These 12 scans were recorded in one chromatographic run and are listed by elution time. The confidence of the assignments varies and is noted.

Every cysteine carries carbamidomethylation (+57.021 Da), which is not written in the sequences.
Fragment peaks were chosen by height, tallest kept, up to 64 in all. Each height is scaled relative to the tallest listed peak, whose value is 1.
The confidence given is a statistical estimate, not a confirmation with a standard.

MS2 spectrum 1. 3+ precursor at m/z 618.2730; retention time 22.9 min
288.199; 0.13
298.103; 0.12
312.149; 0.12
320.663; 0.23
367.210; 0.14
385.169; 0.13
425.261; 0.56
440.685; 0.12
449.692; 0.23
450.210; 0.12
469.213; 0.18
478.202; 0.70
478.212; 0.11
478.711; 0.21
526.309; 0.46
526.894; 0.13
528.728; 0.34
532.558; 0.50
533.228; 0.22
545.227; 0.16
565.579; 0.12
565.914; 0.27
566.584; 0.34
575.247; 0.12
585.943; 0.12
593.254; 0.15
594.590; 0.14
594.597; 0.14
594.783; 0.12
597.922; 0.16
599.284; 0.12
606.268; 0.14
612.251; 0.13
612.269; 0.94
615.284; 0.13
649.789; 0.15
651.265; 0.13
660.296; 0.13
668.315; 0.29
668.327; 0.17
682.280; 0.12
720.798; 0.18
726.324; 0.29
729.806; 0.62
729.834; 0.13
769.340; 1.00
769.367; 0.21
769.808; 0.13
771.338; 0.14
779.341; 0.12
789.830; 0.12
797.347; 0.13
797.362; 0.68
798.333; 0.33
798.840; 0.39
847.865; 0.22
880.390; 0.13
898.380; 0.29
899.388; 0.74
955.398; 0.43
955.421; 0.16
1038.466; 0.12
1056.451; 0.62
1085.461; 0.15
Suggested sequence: ASVHCLETGEY(+79.97)THIR (99%)
Theoretical neutral mass: 1851.7975 Da
Observed mass: 1851.797 Da
Residues whose order the peaks leave open: I14-R15
Peak labels: 288.199 -> y2, 385.169 -> y5^2+, 425.261 -> y3, 440.685 -> y6-18^2+, 449.692 -> y6^2+, 469.213 -> b9-18^2+, 478.202 -> y7^2+, 478.212 -> b9^2+, 526.309 -> y4, 528.728 -> y8^2+, 532.558 -> y12^3+, 565.579 -> y13^3+, 593.254 -> y9^2+, 594.590 -> y14^3+, 612.269 -> p-18^3+, 649.789 -> y10^2+, 668.315 -> b6, 720.798 -> y11-18^2+, 729.806 -> y11^2+, 769.340 -> y5, 769.367 -> a7, 779.341 -> b7-18, 789.830 -> y12-17^2+, 797.362 -> b7, 798.333 -> y12^2+, 798.840 -> y12^2+ isotope, 847.865 -> y13^2+, 880.390 -> b8-18, 898.380 -> y6, 955.398 -> y7, 955.421 -> b9, 1056.451 -> y8

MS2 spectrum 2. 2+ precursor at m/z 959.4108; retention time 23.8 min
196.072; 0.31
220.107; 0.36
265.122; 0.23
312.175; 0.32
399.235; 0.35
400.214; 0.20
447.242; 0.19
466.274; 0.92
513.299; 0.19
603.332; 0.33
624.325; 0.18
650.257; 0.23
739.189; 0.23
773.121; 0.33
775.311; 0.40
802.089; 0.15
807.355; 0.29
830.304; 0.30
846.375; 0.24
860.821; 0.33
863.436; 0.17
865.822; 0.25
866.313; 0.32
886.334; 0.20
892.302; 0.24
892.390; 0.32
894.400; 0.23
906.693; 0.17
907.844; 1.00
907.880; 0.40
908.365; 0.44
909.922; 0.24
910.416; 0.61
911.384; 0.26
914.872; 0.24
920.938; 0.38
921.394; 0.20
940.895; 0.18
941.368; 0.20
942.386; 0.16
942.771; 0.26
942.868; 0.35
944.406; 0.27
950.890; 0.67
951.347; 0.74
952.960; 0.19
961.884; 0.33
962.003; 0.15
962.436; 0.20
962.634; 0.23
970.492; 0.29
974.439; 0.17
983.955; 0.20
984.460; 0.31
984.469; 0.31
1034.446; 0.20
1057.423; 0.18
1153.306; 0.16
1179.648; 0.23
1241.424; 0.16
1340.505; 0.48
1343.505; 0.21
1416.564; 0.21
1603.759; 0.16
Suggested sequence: VHNNIVY(+79.97)NEY(+79.97)ISHR (85%)
Theoretical neutral mass: 1916.7972 Da
Observed mass: 1916.807 Da
Residues whose order the peaks leave open: V1-I5, Y7-N8, E9-S12, H13-R14
Peak labels: 312.175 -> y2, 775.311 -> y11-18^2+, 910.416 -> p-98^2+, 950.890 -> p-17^2+, 1034.446 -> b8, 1241.424 -> y8, 1340.505 -> y9

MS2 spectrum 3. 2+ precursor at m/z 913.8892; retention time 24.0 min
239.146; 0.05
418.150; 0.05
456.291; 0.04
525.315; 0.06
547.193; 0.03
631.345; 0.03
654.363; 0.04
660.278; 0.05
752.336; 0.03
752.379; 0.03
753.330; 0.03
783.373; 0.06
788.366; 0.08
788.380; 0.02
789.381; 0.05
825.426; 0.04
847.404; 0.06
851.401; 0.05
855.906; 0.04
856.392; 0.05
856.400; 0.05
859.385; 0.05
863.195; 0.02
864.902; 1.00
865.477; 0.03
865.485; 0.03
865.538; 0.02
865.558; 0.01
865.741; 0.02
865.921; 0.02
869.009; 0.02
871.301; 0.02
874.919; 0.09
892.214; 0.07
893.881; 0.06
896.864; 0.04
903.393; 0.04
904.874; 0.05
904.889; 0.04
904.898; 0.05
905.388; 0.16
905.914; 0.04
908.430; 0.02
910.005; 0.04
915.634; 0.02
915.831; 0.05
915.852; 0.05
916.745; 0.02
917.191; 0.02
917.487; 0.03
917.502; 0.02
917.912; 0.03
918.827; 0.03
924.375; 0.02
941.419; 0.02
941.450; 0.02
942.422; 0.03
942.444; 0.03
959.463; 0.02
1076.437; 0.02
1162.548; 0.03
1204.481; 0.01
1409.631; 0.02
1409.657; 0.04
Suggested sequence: RVSIS(+79.97)EGDDKIEY(+79.97)R (98%)
Theoretical neutral mass: 1825.7649 Da
Observed mass: 1825.764 Da
Residues whose order the peaks leave open: R1-I4, G7-D8, Y13-R14
Peak labels: 239.146 -> b2-17, 418.150 -> y2, 456.291 -> b4, 525.315 -> b5-98, 547.193 -> y3, 654.363 -> b6-98, 660.278 -> y4, 752.336 -> b6, 788.366 -> y5, 864.902 -> p-98^2+, 903.393 -> y6, 904.889 -> p-18^2+, 905.388 -> p-17^2+, 924.375 -> b8, 941.419 -> b9-98, 1204.481 -> y9, 1409.631 -> b12

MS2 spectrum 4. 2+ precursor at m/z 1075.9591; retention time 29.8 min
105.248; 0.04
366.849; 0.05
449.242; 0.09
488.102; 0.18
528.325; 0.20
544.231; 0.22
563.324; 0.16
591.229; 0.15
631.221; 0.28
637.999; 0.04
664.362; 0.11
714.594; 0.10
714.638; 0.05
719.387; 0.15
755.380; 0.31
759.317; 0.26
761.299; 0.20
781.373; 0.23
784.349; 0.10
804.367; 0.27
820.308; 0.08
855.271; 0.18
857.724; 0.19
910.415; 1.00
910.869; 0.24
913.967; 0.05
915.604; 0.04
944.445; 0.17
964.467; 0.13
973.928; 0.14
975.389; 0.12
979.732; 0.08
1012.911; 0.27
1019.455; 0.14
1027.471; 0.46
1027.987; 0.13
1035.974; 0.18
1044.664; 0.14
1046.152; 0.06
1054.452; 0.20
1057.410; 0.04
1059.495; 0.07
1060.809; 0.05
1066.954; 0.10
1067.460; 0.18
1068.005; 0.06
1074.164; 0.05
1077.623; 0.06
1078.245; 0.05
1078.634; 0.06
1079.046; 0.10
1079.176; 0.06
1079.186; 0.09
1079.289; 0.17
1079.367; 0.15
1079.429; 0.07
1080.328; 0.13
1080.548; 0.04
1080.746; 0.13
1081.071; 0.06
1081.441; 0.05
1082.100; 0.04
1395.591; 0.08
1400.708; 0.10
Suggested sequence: DTDPDSKPFSLQETY(+79.97)EAK (75%); alternatively DTDPDSKPFSLQET(+79.97)YEAK (10%); alternatively DTDPDSKPFS(+79.97)LQETYEAK (5%)
These differ only in where the modification sits.
Observed mass: 2149.904 Da
Peak labels, assuming the first: 631.221 -> b6, 759.317 -> b7, 804.367 -> y13^2+, 820.308 -> y6, 910.415 -> y15^2+, 1066.954 -> p-18^2+, 1067.460 -> p-17^2+

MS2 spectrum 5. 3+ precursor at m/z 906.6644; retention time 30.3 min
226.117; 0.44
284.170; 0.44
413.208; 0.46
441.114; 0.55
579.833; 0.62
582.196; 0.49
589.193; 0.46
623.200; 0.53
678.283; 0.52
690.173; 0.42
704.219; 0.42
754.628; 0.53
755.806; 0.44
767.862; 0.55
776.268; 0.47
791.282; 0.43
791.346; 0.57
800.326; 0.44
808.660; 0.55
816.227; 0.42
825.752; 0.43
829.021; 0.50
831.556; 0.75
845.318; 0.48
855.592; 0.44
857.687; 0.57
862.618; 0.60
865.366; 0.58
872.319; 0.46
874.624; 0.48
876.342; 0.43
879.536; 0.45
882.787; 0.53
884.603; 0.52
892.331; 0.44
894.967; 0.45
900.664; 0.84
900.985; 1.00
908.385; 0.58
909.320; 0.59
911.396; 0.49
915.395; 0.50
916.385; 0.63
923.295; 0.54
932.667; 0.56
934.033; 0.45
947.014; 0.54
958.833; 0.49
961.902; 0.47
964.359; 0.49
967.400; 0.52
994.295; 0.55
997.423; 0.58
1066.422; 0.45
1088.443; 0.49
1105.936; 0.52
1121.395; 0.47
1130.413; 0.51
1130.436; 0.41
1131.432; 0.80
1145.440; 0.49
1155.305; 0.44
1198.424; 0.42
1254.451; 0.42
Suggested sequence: NTY(+79.97)QGFNGMDRDYGPGSY(+79.97)GGMDR (35%); alternatively NTY(+79.97)QGFNGMDRDY(+79.97)GPGSYGGMDR (20%)
These differ only in where the modification sits.
Observed mass: 2716.971 Da
Peak labels, assuming the first: 441.114 -> b3-18, 755.806 -> y13^2+, 791.282 -> b6, 900.664 -> p-18^3+, 900.985 -> p-17^3+, 964.359 -> y17^2+, 1066.422 -> y19^2+, 1130.436 -> y20^2+

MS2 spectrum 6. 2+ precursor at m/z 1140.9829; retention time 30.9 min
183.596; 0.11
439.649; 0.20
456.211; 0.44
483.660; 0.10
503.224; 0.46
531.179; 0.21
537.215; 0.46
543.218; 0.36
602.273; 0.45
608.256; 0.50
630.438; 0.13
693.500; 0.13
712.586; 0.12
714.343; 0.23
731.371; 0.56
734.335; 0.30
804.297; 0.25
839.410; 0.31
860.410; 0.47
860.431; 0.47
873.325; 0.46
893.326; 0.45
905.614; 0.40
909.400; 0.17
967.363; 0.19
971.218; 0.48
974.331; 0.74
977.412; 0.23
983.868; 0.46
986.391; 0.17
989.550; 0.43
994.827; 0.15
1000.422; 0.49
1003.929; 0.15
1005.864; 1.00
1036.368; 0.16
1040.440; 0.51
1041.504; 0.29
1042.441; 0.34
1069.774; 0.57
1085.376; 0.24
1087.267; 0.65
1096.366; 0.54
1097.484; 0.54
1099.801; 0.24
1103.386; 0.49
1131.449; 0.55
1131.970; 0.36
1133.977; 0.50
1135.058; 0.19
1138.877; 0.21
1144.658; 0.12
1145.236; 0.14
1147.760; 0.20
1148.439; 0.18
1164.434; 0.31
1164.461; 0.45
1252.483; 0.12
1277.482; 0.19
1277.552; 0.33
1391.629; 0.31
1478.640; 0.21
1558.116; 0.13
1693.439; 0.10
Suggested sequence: LVY(+79.97)STCSLCQEENEDVVR (90%)
Theoretical neutral mass: 2279.9440 Da
Observed mass: 2279.951 Da
Residues whose order the peaks leave open: L1-S4, T5-C6, S7-L8, Q10-E11, N13-R18
Peak labels: 543.218 -> b4, 714.343 -> y6-17, 731.371 -> y6, 804.297 -> b6, 860.410 -> y7, 873.325 -> b7-18, 986.391 -> b8-18, 1131.970 -> p-18^2+, 1164.434 -> b9, 1277.552 -> y10

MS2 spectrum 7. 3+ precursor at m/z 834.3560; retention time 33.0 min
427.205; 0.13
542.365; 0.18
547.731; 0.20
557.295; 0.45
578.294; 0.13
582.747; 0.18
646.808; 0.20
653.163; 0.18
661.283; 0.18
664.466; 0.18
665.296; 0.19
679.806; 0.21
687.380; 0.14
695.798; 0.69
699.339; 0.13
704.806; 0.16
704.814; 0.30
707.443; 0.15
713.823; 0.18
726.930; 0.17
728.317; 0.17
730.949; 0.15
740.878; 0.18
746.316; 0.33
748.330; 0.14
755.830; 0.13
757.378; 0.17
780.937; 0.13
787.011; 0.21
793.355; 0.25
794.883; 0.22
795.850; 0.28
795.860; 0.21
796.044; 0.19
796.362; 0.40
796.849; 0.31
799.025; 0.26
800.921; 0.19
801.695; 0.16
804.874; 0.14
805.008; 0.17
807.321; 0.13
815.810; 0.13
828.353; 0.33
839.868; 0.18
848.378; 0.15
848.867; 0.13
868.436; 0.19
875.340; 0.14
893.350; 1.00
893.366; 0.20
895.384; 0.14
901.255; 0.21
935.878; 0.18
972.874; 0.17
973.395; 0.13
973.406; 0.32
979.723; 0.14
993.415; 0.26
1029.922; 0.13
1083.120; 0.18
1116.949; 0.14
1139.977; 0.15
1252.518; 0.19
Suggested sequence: AATEALGEKS(+79.97)PDSATVSGY(+79.97)DIMK (50%); alternatively AATEALGEKSPDS(+79.97)ATVSGY(+79.97)DIMK (25%); alternatively AATEALGEKSPDSAT(+79.97)VSGY(+79.97)DIMK (5%)
These differ only in where the modification sits.
Observed mass: 2500.046 Da
Peak labels, assuming the first: 557.295 -> b6, 582.747 -> y10^2+, 695.798 -> b14-18^2+, 704.806 -> b14^2+, 746.316 -> b15-18^2+, 795.860 -> b16-18^2+, 796.362 -> b16-18^2+ isotope, 801.695 -> p-98^3+, 804.874 -> b16^2+, 815.810 -> y14^2+, 828.353 -> p-18^3+, 839.868 -> b17-17^2+, 848.378 -> b17^2+, 875.340 -> y7-18, 893.350 -> y7, 895.384 -> y16-98^2+, 935.878 -> y16-17^2+

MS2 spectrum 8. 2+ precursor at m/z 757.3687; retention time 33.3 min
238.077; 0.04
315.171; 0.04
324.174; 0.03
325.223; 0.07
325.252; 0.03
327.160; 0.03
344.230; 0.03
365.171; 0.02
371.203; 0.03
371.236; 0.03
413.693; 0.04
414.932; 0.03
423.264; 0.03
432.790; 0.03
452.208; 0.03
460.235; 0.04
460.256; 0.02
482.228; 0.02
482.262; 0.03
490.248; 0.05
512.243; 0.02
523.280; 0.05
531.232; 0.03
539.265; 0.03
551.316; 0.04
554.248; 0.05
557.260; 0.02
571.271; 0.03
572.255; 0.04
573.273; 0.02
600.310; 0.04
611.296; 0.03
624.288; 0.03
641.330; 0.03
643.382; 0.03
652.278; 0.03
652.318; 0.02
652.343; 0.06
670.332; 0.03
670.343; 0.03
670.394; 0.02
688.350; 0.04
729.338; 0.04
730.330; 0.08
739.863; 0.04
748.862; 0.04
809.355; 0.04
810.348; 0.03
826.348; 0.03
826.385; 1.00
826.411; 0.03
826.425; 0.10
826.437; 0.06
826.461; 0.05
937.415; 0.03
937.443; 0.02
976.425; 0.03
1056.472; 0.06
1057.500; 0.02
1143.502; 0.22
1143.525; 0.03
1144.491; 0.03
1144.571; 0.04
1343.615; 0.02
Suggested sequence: AVSISTEPPTY(+79.97)LR (99%)
Theoretical neutral mass: 1512.7225 Da
Observed mass: 1512.723 Da
Residues whose order the peaks leave open: A1-V2, S3-I4, T6-E7, P9-T10, Y11-R13
Peak labels: 413.693 -> y6^2+, 531.232 -> y3, 572.255 -> y9^2+, 670.343 -> b7-18, 688.350 -> b7, 729.338 -> y5, 748.862 -> p-17^2+, 809.355 -> y6-17, 826.385 -> y6, 937.415 -> y7-18, 1056.472 -> y8, 1143.502 -> y9, 1343.615 -> y11

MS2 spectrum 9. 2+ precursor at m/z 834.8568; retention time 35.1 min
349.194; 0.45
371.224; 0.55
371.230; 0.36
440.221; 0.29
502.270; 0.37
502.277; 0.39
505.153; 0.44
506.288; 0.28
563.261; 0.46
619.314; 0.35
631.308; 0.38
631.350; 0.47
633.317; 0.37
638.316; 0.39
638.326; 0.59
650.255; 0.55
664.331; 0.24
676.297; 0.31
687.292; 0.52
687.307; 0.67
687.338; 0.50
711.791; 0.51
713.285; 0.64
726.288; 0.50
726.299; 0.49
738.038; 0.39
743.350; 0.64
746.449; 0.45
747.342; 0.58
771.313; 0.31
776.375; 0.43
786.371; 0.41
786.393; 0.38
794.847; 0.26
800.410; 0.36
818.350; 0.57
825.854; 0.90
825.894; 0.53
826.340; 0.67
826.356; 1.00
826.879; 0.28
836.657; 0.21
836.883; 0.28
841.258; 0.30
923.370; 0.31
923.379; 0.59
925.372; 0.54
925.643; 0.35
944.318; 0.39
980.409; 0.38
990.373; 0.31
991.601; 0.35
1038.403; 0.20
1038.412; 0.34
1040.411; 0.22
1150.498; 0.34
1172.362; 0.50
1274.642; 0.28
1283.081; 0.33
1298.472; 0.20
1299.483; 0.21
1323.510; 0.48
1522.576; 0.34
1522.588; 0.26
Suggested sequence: KLEMEDY(+79.97)PSFMAK (95%)
Theoretical neutral mass: 1667.6976 Da
Observed mass: 1667.699 Da
Residues whose order the peaks leave open: K1-E3, Y7-F10
Peak labels: 349.194 -> y3, 371.230 -> b3, 502.270 -> b4, 631.308 -> b5, 726.288 -> b11^2+, 825.854 -> p-18^2+, 826.340 -> p-17^2+, 826.356 -> p-18^2+ isotope, 923.370 -> y7, 1038.403 -> y8, 1298.472 -> y10, 1299.483 -> y10 isotope, 1522.588 -> b12

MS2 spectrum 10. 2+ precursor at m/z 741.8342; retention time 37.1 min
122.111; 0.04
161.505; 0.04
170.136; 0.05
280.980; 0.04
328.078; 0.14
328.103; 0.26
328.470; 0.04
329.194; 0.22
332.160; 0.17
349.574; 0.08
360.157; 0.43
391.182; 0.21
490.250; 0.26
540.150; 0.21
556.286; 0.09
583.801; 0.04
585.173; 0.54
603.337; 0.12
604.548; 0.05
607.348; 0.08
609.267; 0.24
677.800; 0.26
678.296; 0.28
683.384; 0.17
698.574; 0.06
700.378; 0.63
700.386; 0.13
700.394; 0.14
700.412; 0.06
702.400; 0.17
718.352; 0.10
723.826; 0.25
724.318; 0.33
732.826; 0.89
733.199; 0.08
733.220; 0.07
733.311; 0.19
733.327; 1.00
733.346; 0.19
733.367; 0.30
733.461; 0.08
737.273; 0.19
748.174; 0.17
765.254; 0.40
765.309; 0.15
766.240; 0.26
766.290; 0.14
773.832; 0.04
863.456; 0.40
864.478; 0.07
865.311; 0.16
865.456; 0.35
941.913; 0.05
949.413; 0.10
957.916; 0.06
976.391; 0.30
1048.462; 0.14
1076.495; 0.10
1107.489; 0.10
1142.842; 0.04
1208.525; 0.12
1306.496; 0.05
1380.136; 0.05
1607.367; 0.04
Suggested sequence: QFTY(+79.97)YPLVEDK (99%)
Theoretical neutral mass: 1481.6480 Da
Observed mass: 1481.654 Da
Residues whose order the peaks leave open: F2-Y4, E9-K11
Peak labels: 360.157 -> b3-17, 391.182 -> y3, 490.250 -> y4, 603.337 -> y5, 677.800 -> y10^2+, 678.296 -> y10^2+ isotope, 700.386 -> y6, 732.826 -> p-18^2+, 733.311 -> p-17^2+, 766.240 -> b5-17, 863.456 -> y7, 976.391 -> b7-17

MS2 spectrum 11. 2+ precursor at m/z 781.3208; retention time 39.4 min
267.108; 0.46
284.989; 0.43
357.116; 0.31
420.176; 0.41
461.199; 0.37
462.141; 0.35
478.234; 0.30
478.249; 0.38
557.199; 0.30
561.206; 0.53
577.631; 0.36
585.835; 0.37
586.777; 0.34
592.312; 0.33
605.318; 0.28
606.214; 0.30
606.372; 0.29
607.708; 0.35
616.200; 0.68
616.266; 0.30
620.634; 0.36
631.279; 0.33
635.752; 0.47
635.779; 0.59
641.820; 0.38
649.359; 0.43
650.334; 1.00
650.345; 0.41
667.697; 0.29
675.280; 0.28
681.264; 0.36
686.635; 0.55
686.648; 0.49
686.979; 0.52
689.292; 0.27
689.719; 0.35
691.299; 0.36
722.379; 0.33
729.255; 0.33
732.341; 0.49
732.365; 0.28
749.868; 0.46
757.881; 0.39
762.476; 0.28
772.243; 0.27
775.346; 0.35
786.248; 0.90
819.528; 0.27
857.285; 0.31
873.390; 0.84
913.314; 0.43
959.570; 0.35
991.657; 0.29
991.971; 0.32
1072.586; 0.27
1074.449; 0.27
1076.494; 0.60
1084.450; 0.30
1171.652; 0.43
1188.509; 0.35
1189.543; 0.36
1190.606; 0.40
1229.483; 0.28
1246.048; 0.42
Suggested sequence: LY(+79.97)EAY(+79.97)LPETFR (90%)
Theoretical neutral mass: 1560.6303 Da
Observed mass: 1560.627 Da
Residues whose order the peaks leave open: L1-Y2, Y5-L6, P7-R11
Peak labels: 357.116 -> b2, 557.199 -> b4, 732.341 -> p-98^2+, 913.314 -> b6, 1076.494 -> y8, 1188.509 -> y9-17

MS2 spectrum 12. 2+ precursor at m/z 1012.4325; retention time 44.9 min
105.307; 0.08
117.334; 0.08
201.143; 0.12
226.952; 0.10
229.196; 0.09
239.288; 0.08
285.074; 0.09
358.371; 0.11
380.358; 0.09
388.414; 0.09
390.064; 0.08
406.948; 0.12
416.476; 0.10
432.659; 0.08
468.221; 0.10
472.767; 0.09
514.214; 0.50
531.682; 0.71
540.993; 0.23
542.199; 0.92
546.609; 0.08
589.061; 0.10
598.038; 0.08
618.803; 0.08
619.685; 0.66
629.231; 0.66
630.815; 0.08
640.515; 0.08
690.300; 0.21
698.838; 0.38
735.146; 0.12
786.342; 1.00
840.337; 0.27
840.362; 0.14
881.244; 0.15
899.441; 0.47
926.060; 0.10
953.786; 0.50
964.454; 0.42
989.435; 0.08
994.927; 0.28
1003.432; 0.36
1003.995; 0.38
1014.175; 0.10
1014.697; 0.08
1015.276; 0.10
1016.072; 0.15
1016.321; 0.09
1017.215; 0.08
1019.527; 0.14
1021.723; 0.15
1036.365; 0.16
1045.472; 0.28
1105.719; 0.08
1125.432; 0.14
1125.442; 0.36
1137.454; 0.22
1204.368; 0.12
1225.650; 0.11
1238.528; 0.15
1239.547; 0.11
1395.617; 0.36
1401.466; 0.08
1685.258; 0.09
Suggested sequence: GQY(+79.97)ISPFHDIPIY(+79.97)ADK (90%)
Theoretical neutral mass: 2022.8530 Da
Observed mass: 2022.850 Da
Residues whose order the peaks leave open: G1-I4, P6-D9, P11-K16
Peak labels: 542.199 -> b4, 629.231 -> b5, 786.342 -> y6, 899.441 -> y7, 1003.432 -> p-18^2+, 1125.442 -> b9, 1238.528 -> b10, 1395.617 -> y11

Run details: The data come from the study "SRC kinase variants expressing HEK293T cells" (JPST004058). The sample was obtained from Homo sapiens. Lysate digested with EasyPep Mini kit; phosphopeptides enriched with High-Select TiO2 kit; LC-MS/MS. Conditions of this sample: strain: HEK293T; material: cell lysate; extract: TiO2 phosphopeptide enrichment. The peptides come from proteins digested with trypsin.